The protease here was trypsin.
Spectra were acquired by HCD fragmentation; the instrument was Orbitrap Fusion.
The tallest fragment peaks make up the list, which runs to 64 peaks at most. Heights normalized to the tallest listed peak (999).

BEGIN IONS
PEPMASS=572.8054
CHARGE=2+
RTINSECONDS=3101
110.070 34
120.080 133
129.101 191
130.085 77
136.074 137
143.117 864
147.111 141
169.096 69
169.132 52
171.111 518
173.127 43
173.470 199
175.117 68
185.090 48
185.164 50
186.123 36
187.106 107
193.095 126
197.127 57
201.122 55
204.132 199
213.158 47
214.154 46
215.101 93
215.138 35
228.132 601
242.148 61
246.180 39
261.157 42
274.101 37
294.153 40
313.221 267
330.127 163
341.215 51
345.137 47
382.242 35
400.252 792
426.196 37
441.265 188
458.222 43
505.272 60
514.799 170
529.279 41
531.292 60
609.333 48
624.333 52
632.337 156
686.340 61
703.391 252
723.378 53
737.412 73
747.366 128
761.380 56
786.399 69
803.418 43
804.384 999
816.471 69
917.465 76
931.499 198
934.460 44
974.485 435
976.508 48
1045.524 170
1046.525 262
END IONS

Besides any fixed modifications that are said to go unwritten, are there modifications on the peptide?
The answer is no.

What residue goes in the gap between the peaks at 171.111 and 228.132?
Spacing 57.021 -> glycine (G), residue mass 57.021.

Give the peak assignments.
147.111 -> y1, 204.132 -> y2, 400.252 -> y4, 531.292 -> y5, 632.337 -> y6, 747.366 -> y7, 804.384 -> y8, 917.465 -> y9, 974.485 -> y10, 1045.524 -> y11, 171.111 -> b2, 228.132 -> b3, 341.215 -> b4, 129.101 -> y1-H2O, 130.085 -> y1-NH3, 186.123 -> y2-H2O, 187.106 -> y2-NH3, 382.242 -> y4-H2O, 143.117 -> a2, 313.221 -> a4, 169.132 -> PV-CO internal, 197.127 -> PV internal, 242.148 -> AGI internal, 274.101 -> GDT internal

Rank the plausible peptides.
{"VAGIGDTMPVGK": "very strong"}
Another precursor seems to contribute: VDDISQEIVK, charge 2, m/z 573.31; its peaks: 215.101 -> b2, 246.180 -> y2, 330.127 -> b3, 703.391 -> y6, 816.471 -> y7, 931.499 -> y8, 1046.525 -> y9